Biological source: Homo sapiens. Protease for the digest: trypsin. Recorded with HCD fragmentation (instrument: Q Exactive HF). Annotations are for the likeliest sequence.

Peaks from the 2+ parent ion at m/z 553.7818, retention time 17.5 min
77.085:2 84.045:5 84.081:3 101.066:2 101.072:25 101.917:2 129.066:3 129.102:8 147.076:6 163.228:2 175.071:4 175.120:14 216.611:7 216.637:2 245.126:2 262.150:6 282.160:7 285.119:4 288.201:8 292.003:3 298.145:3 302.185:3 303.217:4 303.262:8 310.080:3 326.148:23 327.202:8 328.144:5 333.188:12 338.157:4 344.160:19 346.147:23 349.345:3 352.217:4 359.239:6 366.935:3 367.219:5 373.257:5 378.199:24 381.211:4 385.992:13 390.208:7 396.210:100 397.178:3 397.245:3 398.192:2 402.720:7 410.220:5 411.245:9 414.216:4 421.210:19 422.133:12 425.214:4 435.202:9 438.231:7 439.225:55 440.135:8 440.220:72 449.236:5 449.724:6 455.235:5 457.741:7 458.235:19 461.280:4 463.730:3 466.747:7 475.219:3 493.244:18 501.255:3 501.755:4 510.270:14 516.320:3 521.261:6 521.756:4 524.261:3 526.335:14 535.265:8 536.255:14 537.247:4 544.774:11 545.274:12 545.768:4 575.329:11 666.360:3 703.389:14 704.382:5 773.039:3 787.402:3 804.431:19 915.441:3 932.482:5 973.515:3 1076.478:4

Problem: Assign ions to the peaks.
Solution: imm Q (101.072); y8-NH3(2+) (458.235); y7 (804.431); y9(2+) (510.270); y1 (175.120); y6 (703.389); parent-NH3(2+) (545.274); y3 (333.188); parent-H2O(2+) (544.774); y5 (575.329); y8-H2O(2+) (457.741); y8(2+) (466.747); y7(2+) (402.720); y2 (262.150); a2 (147.076); y8 (932.482); imm Q-NH3 (84.045); b2 (175.071); y4 (461.280); b3-H2O (285.119); y9-NH3(2+) (501.755); y7-NH3 (787.402); y9-H2O(2+) (501.255); imm K-NH3 (84.081); y2-NH3 (245.126)

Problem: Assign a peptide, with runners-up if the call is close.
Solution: SSQTQNKASR - almost certain

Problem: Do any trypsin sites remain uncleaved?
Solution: Missed after K7; count 1.